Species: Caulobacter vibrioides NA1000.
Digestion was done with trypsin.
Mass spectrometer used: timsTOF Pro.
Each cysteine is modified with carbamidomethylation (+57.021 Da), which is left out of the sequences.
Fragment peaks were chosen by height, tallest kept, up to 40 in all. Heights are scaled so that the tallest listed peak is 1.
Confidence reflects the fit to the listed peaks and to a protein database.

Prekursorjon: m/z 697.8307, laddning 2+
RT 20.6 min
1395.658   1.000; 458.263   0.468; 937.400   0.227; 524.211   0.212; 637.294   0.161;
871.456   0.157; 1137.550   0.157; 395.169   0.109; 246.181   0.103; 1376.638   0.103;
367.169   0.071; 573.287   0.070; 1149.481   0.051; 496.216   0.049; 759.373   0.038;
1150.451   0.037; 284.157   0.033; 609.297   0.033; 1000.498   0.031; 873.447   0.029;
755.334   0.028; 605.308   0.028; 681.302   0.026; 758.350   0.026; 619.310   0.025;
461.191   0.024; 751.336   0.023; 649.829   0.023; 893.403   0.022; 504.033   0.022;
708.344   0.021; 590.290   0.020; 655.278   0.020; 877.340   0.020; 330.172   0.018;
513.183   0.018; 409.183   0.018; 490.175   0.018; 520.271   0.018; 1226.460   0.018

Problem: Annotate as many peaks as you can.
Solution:
mz,ion
246.18,y2
458.26,y4
573.29,y5
871.46,y8
1000.50,y9
1137.55,y10
395.17,b4
524.21,b5
637.29,b6
708.34,b7
937.40,b9
1149.48,b11
496.22,a5
609.30,a6
409.18,internal AAHE

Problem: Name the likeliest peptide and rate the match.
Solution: DAAHEIANDPDVK - 0.99

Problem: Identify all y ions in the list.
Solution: y2, y4, y5, y8, y9 and y10.

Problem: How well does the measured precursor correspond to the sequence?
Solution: The mass error is -0.4 ppm, as the calculated m/z is 697.8310.

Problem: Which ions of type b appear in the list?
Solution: b4, b5, b6, b7, b9 and b11.

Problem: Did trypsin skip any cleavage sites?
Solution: Zero.